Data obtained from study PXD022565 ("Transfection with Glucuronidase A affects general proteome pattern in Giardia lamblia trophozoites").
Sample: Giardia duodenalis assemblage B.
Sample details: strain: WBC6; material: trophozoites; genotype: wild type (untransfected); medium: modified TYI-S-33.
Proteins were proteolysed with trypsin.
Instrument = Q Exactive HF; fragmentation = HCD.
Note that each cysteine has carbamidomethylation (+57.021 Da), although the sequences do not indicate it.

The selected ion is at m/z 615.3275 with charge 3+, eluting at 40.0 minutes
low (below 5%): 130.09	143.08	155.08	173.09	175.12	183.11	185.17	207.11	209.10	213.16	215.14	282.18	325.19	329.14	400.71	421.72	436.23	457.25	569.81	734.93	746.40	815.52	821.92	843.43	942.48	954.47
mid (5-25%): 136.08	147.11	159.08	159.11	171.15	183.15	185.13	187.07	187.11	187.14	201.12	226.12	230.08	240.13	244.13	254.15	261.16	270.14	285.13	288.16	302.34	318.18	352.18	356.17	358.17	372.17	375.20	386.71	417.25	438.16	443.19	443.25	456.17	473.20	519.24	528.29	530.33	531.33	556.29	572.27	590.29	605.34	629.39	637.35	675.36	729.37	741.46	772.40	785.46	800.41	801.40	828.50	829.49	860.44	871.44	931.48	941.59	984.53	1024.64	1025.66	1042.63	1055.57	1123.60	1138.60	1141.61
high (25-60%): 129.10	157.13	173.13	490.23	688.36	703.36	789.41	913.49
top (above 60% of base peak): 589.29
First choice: LAYAHFPIAATVVDNNK (99%)
Modifications: none
Chemical formula: C85H130N22O24
Error: -1.2 ppm
Cleavages seen: 13 of 16
Assignments:
ion	m/z
y5	589.29
b6	703.36
y4	490.23
b8	913.49
y1-H2O	129.10
y6	688.36
y7	789.41
a2	157.13
TV-CO internal	173.13
y3	375.20
immonium Y	136.08
b9	984.53
b2	185.13
b7	800.41
b11-H2O	1138.60
YAH internal	372.17
y2	261.16
YAHF internal	519.24
b5	556.29
b10	1055.57
y8	860.44
a6	675.36
TV internal	201.12
y9	931.48
y11-H2O	1123.60
y11	1141.61
AHF internal	356.17
HF internal	285.13
y5-NH3	572.27
b10^2	528.29
b6^2	352.18
y2-NH3	244.13
y3-NH3	358.17
y4-NH3	473.20
y1	147.11
DN internal	230.08
AH internal	209.10
PIA internal	282.18
VDN internal	329.14
y8-H2O^2	421.72
TV-H2O internal	183.11
b11-H2O^2	569.81
AT-H2O internal	155.08
b8^2	457.25
AA internal	143.08
y1-NH3	130.09
b7^2	400.71
y8-NH3	843.43
y15-NH3^2	821.92
AT internal	173.09
Looks chimeric with: DASTGEEKPLAIVLVGNK (3+, m/z 614.34): b2 187.07, y3 318.18, y4 417.25, y5 530.33, y6 629.39